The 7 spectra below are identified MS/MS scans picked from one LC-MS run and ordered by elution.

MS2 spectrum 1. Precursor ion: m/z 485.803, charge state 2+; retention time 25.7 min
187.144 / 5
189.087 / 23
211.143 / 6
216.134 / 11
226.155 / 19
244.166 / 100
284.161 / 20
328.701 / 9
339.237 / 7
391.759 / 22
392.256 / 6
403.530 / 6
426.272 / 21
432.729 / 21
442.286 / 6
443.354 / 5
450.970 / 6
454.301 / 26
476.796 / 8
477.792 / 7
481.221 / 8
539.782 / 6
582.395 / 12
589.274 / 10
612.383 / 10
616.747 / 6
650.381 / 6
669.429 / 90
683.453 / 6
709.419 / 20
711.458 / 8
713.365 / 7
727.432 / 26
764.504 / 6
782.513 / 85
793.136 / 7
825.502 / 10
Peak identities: y2+ +PK at 244.166; y4+ +PI at 454.301; y5+ +K at 582.395; y6+ +S at 669.429; y7+ +L at 782.513; y7++ at 391.759; y8++ +T at 442.286; b2+ +ST at 189.087; b7+ at 727.432; y2-H2O+ at 226.155; y3-H2O+ at 339.237; y7-H2O+ at 764.504; b3-H2O+ at 284.161; b7-H2O+ at 709.419; parent-H2O++ at 476.796; int(PI) at 211.143; int(SK) at 216.134; int(LSKP) at 426.272
Top hit: STLSKPIPK (confidence 99%)
Share of listed intensity explained: 77%
Organism: Homo sapiens

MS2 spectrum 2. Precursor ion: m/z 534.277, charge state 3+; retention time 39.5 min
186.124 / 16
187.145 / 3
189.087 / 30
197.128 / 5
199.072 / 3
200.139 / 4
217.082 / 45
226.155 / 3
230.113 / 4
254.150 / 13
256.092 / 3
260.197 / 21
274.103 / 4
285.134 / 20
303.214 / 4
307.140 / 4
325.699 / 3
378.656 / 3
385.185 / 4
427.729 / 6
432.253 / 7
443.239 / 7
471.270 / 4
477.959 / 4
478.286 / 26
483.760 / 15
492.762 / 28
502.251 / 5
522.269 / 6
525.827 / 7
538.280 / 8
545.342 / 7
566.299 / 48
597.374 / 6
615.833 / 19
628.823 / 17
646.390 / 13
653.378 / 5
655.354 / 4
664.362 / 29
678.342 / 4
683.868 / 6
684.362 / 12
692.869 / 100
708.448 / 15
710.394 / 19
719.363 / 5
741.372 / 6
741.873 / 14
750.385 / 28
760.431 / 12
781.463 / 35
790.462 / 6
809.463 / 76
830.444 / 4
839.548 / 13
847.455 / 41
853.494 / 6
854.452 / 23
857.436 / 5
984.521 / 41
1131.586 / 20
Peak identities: y2+ +RK at 303.214; y3+ +E at 432.253; y4+ +L at 545.342; y5+ +T at 646.390; y6+ +N at 760.431; y7+ +S at 847.455; y8+ +H at 984.521; y8++ at 492.762; y9+ +F at 1131.586; y9++ at 566.299; y10++ +V at 615.833; y11++ +P at 664.362; y11+++ at 443.239; y12++ +G at 692.869; y13++ +D at 750.385; b2+ +TD at 217.082; b3+ +G at 274.103; y7-NH3+ at 830.444; y8-H2O++ at 483.760; y11-H2O++ at 655.354; y12-H2O++ at 683.868; y12-NH3++ at 684.362; y13-H2O++ at 741.372; y13-NH3++ at 741.873; b2-H2O+ at 199.072; b3-H2O+ at 256.092; a2+ at 189.087; int(PV) at 197.128; int(GPV) at 254.150; int(FH) at 285.134
Top hit: TDGPVFHSNTLERK (confidence 99%)
Share of listed intensity explained: 62%
Organism: Homo sapiens

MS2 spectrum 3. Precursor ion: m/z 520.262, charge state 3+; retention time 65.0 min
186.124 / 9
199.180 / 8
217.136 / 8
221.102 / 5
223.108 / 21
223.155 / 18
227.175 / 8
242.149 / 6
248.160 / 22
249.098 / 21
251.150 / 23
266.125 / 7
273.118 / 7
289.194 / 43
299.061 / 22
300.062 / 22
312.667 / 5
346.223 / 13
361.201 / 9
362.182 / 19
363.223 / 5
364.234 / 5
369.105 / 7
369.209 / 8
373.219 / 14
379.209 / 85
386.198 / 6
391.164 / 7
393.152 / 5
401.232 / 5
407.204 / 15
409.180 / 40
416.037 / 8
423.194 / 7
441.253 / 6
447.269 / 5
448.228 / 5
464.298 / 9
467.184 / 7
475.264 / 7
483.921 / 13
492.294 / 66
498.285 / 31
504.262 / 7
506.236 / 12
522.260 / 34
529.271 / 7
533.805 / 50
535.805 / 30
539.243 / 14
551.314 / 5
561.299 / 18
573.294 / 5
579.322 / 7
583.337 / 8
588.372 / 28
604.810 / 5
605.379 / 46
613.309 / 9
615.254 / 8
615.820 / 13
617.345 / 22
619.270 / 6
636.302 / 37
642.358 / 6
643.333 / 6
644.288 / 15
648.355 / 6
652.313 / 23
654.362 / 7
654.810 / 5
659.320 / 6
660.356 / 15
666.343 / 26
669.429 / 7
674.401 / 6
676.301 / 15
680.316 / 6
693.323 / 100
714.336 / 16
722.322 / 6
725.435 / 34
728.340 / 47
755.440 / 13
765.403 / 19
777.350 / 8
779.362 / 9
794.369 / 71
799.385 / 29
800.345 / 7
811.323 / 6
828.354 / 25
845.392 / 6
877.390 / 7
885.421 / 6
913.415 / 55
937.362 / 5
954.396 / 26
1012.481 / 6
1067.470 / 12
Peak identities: y2+ +TK at 248.160; y5+ +N[Deamidated]LC[Carbamidomethyl] at 636.302; y6+ +G at 693.323; y7+ +T at 794.369; y8+ +C[Carbamidomethyl] at 954.396; y9+ +L at 1067.470; y11++ +HI at 659.320; b2+ +IQ at 242.149; b3+ +H at 379.209; b4+ +I at 492.294; b5+ +L at 605.379; b6+ +C[Carbamidomethyl] at 765.403; y3-NH3+ at 391.164; y5-NH3+ at 619.270; y6-NH3+ at 676.301; y7-NH3+ at 777.350; y8-NH3+ at 937.362; y12-H2O++ at 714.336; b3-H2O+ at 361.201; b3-NH3+ at 362.182; b4-NH3+ at 475.264; a4+ at 464.298; int(HIL) at 364.234
Top hit: IQHILC[Carbamidomethyl]TGN[Deamidated]LC[Carbamidomethyl]TK (confidence 99%)
Share of listed intensity explained: 36%
Organism: Homo sapiens

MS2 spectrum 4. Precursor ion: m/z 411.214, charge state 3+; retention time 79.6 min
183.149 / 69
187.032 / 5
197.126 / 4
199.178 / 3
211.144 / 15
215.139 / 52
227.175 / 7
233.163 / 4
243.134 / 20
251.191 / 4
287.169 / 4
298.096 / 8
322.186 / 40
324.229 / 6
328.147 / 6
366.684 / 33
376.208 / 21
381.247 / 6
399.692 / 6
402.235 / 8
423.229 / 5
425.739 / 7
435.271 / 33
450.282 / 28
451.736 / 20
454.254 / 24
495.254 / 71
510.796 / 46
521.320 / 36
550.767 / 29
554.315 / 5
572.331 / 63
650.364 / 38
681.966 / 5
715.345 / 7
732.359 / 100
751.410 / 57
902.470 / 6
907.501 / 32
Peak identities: y2+ +FR at 322.186; y3+ +L at 435.271; y4+ +H at 572.331; y5+ +C[Carbamidomethyl] at 732.359; y5++ at 366.684; y6++ +I at 423.229; y7+ +G at 902.470; y7++ at 451.736; y8++ +S at 495.254; b2+ +LQ[Deamidated] at 243.134; y9-H2O++ at 550.767; a2+ at 215.139; int(C[Carbamidomethyl]H) at 298.096
Top hit: LQ[Deamidated]SGIC[Carbamidomethyl]HLFR (confidence 99%)
Share of listed intensity explained: 51%
Organism: Homo sapiens

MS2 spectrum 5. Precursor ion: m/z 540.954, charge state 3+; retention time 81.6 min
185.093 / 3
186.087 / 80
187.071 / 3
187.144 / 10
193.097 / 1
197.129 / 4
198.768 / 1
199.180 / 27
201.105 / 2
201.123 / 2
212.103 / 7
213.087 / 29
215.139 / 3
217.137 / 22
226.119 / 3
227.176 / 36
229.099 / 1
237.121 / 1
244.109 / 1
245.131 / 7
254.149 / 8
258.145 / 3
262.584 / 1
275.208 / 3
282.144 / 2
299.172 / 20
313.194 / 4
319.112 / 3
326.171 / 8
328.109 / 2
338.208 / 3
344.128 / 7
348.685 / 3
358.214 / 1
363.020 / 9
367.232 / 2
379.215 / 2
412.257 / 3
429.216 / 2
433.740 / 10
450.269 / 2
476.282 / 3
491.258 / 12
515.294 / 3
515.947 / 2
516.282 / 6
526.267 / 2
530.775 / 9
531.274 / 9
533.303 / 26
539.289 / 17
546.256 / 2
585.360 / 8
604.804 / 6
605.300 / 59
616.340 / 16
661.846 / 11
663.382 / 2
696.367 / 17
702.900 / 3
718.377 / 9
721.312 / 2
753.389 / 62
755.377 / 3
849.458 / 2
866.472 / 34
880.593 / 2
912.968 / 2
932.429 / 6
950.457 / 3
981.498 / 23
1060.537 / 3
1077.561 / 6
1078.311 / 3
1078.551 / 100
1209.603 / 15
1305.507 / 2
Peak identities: y2+ +KK at 275.208; y4+ +SN at 476.282; y5+ +G at 533.303; y6+ +Y at 696.367; y6++ at 348.685; y7+ +G at 753.389; y8+ +I at 866.472; y8++ at 433.740; y9+ +N[Deamidated] at 981.498; y9++ at 491.258; y10+ +P at 1078.551; y11+ +M at 1209.603; y11++ at 605.300; y12++ +L at 661.846; y13++ +I at 718.377; b2+ +GQ at 186.087; b3+ +I at 299.172; b4+ +L at 412.257; b7+ +MPN[Deamidated] at 755.377; y5-H2O+ at 515.294; y5-NH3+ at 516.282; y10-H2O+ at 1060.537; y10-H2O++ at 530.775; b3-NH3+ at 282.144; b5-NH3+ at 526.267; int(PN[Deamidated]-CO) at 185.093; int(IL-CO) at 199.180; int(MP-CO) at 201.105; int(PN[Deamidated]) at 213.087; int(LM-CO) at 217.137; int(IL) at 227.176; int(MP) at 229.099; int(LM) at 245.131; int(PN[Deamidated]I) at 326.171; int(MPN[Deamidated]) at 344.128; int(ILM) at 358.214; int(PN[Deamidated]IGY) at 546.256; y10-H2O++ iso1 at 531.274
Top hit: GQILMPN[Deamidated]IGYGSNKK (confidence 99%)
Share of listed intensity explained: 81%
Organism: Homo sapiens

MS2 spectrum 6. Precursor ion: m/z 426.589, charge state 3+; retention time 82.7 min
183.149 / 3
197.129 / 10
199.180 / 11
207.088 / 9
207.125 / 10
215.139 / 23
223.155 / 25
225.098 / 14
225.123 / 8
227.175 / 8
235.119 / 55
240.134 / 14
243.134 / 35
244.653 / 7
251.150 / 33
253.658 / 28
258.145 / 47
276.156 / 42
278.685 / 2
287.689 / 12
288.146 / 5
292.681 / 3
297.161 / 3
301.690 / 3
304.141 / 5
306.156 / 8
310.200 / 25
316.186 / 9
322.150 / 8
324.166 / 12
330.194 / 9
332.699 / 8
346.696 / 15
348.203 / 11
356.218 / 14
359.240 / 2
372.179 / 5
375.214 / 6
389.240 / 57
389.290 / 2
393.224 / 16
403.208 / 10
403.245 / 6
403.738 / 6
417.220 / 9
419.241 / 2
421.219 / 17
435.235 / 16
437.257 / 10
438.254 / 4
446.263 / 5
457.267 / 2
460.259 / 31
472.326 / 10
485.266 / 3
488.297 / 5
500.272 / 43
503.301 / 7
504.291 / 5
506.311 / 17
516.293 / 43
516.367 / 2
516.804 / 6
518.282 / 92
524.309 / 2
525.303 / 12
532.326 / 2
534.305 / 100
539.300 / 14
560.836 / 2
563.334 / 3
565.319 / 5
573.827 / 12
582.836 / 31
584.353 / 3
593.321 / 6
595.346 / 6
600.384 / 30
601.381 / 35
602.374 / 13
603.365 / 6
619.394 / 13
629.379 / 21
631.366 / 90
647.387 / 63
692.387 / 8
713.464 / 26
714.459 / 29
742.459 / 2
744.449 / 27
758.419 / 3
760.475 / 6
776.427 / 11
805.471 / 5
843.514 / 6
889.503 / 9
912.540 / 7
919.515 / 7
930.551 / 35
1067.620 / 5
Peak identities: y2+ +Q[Deamidated]K at 276.156; y3+ +I at 389.240; y4+ +E at 518.282; y5+ +L at 631.366; y5++ at 316.186; y6+ +L at 744.449; y7+ +V at 843.514; y8+ +S at 930.551; y10++ +PH at 582.836; b3+ +LPH at 348.203; b4+ +S at 435.235; b5+ +V at 534.305; b6+ +L at 647.387; b7+ +L at 760.475; y2-H2O+ at 258.145; y4-H2O+ at 500.272; y8-H2O+ at 912.540; y8-NH3++ at 457.267; y9-H2O++ at 525.303; y10-H2O++ at 573.827; b3-H2O+ at 330.194; b4-H2O+ at 417.220; b5-H2O+ at 516.293; b6-H2O+ at 629.379; b7-H2O+ at 742.459; a2+ at 183.149; a5+ at 506.311; a6+ at 619.394; int(LL-CO) at 199.180; int(HS-H2O) at 207.088; int(PH-CO) at 207.125; int(LE-CO) at 215.139; int(HS) at 225.098; int(LE-H2O) at 225.123; int(LL) at 227.175; int(PH) at 235.119; int(LE) at 243.134; int(PHS-H2O) at 304.141; int(HSV-H2O) at 306.156; int(PHS) at 322.150; int(HSV) at 324.166; int(LLE) at 356.218; int(EIQ[Deamidated]) at 372.179; int(PHSV) at 421.219
Top hit: LPHSVLLEIQ[Deamidated]K (confidence 99%)
Share of listed intensity explained: 66%
Organism: Homo sapiens

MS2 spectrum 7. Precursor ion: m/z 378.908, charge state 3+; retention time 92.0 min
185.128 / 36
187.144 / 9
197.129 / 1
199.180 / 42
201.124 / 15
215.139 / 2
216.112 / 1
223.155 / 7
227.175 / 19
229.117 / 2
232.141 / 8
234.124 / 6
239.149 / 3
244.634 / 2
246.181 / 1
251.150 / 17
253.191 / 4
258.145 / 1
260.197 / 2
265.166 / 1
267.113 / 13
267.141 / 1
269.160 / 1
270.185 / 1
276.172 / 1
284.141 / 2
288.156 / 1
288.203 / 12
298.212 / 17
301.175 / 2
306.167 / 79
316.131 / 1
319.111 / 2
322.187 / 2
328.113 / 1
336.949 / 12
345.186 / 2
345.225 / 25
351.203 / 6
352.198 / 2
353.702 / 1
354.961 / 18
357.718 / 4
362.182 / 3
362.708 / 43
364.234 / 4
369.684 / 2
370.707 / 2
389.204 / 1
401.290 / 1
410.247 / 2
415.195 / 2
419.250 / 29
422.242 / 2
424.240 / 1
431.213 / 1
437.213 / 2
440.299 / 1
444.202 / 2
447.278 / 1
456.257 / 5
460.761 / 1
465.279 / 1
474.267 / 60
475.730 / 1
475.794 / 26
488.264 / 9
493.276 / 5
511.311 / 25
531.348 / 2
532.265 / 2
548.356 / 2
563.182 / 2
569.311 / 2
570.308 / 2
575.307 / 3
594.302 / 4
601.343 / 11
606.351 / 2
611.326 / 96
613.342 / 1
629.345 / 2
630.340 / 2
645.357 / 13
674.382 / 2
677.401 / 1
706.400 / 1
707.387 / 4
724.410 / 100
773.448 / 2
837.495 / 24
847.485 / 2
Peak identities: y2+ +GR at 232.141; y3+ +L at 345.225; y4+ +Q[Deamidated] at 474.267; y5+ +H at 611.326; y5++ at 306.167; y6+ +L at 724.410; y6++ at 362.708; y7+ +I at 837.495; y7++ at 419.250; y8++ +L at 475.794; y9++ +A at 511.311; b2+ +LA at 185.128; b3+ +L at 298.212; y4-H2O+ at 456.257; y5-NH3+ at 594.302; y6-NH3+ at 707.387; b7-NH3+ at 773.448; int(LI-CO) at 199.180; int(LH-CO) at 223.155; int(LI) at 227.175; int(LH) at 251.150; int(ILH) at 364.234; int(HQ[Deamidated]LG) at 437.213; int(ILHQ[Deamidated]) at 493.276
Top hit: LALILHQ[Deamidated]LGR (confidence 99%)
Share of listed intensity explained: 75%
Organism: Homo sapiens

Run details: Origin (species): Homo sapiens. Experimental condition: run type: fraction series; material: cell lysate tryptic digest; method: 2D SCX-RP UHPLC-MS/MS, long gradients; fraction: SCX 100 mM salt step. Digestion was done with trypsin. The peptide ions were fragmented by HCD.